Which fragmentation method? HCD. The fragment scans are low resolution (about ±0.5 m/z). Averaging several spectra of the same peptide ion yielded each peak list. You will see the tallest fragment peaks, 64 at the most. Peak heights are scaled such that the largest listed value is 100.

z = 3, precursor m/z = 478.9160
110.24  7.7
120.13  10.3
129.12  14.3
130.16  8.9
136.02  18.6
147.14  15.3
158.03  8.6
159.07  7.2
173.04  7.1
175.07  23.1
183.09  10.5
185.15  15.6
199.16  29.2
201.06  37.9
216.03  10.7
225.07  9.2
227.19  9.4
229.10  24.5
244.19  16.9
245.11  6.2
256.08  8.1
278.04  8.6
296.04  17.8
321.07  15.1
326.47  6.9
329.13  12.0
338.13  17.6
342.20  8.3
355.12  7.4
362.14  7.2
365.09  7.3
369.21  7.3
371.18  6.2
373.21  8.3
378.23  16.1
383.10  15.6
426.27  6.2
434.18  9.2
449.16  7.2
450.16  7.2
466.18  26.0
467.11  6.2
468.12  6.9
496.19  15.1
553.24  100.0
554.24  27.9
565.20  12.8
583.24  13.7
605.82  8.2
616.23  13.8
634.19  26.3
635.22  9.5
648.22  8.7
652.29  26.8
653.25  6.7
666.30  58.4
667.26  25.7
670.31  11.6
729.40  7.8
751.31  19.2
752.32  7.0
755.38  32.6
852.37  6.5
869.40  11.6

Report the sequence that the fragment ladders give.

Taking the precursor at m/z 478.9160 with its charge of 3+, we get a neutral mass of 1433.726 Da.

y ladder as read from the C-terminus, with water plus a proton (19.018) as the base:
y1 175.07: +156.05 = R
y2 338.13: +163.06 = Y
y3 466.18: +128.05 = K/Q
y4 553.24: +87.06 = S
y5 666.30: +113.06 = L/I
y 852.37: +186.07 = possibly W, or A + D, or E + G, or S + V (order not shown)
Subtracting the last y ion from MH+: 582.36 = a gap of unknown composition

From a start of one proton (1.007), the b ions read from the N-terminal end:
b 296.04: +295.03 = a gap of unknown composition
b 383.10: +87.06 = S
b 496.19: +113.09 = L/I
b 583.24: +87.05 = S
b 670.31: +87.07 = S

Joining the ladders at b 670.31 and y 666.30: 99.13 = V

These singly charged ions give only part of the sequence: [295.03]SLSSVLS(K/Q)YR. L stands for leucine or isoleucine, which have the same mass.

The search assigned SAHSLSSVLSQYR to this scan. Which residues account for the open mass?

295.03: SAH, 295.128 by calculation
Whole peptide: calculated 1433.726 Da, measured 1433.726.

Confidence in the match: confident
Peak annotations: 136.02 imm(Y) | 158.03 y1-NH3 | 175.07 y1 | 278.04 b3-H2O | 296.04 b3 | 321.07 y2-NH3 | 338.13 y2 | 355.12 a4 | 365.09 b4-H2O | 383.10 b4 | 449.16 y3-NH3 | 466.18 y3 | 467.11 y3 M+1 | 496.19 b5 | 553.24 y4 | 554.24 y4 M+1 | 565.20 b6-H2O | 583.24 b6 | 652.29 b7-H2O | 653.25 b7-H2O M+1 | 666.30 y5 | 667.26 y5 M+1 | 670.31 b7 | 751.31 b8-H2O | 752.32 b8-H2O M+1 | 852.37 y7